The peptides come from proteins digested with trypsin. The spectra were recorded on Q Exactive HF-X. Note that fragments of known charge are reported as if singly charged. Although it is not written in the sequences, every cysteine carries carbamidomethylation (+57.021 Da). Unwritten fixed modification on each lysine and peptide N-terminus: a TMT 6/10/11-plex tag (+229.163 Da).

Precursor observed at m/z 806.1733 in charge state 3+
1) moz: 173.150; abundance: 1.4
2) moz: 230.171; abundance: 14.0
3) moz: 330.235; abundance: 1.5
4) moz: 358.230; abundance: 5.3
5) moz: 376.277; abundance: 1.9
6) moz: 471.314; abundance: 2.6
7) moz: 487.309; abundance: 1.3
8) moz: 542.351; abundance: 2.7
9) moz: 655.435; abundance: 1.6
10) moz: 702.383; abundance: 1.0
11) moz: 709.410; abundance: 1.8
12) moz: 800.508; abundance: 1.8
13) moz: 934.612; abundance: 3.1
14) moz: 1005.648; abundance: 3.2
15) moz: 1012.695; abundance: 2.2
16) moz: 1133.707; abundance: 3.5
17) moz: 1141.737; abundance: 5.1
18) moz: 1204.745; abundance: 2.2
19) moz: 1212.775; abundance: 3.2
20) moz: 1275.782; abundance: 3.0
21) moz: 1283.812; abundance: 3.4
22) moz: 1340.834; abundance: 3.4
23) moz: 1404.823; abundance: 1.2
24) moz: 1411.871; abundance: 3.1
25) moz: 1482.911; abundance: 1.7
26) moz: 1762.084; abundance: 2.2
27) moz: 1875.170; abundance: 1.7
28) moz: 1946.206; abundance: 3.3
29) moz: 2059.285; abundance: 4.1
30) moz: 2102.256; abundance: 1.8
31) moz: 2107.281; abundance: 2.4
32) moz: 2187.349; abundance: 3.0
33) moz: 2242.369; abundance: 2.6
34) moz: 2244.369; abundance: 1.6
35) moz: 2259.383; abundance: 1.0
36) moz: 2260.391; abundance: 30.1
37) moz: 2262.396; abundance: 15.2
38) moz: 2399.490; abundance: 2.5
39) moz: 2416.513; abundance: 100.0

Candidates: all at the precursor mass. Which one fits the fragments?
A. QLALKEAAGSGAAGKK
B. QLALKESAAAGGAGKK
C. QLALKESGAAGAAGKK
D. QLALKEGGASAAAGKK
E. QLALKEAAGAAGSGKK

It's E: QLALKEAAGAAGSGKK.

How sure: secure, 99%
Assignments: 230.171 is intact tag; 330.235 is a1; 358.230 is b1; 376.277 is y1; 471.314 is b2; 542.351 is b3; 655.435 is b4; 800.508 is precursor-NH3³⁺; 934.612 is y5; 1005.648 is y6; 1012.695 is b5; 1133.707 is y8; 1141.737 is b6; 1204.745 is y9; 1212.775 is b7; 1275.782 is y10; 1283.812 is b8; 1340.834 is b9; 1404.823 is y11; 1411.871 is b10; 1482.911 is b11; 1762.084 is y12; 1875.170 is y13; 1946.206 is y14; 2059.285 is y15; 2416.513 is precursor